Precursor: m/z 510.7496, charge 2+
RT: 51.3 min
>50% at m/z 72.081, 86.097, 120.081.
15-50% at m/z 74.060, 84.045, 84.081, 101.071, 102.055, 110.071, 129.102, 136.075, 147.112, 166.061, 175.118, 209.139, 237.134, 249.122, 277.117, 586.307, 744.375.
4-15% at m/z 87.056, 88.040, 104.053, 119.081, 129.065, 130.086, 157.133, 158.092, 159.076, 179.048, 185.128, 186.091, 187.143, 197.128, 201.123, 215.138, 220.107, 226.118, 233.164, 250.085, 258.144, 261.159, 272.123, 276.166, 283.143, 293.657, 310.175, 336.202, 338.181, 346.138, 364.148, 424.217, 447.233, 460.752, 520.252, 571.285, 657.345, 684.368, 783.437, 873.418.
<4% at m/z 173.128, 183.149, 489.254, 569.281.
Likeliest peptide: FESAPGAWR, 99%
Molecular formula: C47H65N13O13
Intensity explained: 35%
Cleavages seen: 6 of 8
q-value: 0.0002
Species: Sparus aurata
Precursor neutral mass: 1019.485 Da
Residues the ladder does not order: G6-W8
Labelled peaks:
84.05: immonium E-H2O
102.06: immonium E
120.08: immonium F
158.09: y1-NH3
175.12: y1
226.12: internal APG
249.12: a2
277.12: b2
293.66: y5++
346.14: b3-H2O
364.15: b3
489.25: y4
569.28: y5-NH3
586.31: y5
657.35: y6
744.38: y7
873.42: y8
Apparently also in the isolation window: VHVIFNYK/2 at m/z 510.29, with y1 147.11, b2 237.13, y2 310.18, b3 336.20, y3 424.22, y4 571.29, y5 684.37, y6 783.44

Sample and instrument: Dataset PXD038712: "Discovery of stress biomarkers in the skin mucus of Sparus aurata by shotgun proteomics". The specimen is from Sparus aurata. The sample: material: skin mucus; treatment: hypoxia. The digestion used trypsin. Analysis was carried out on Q Exactive.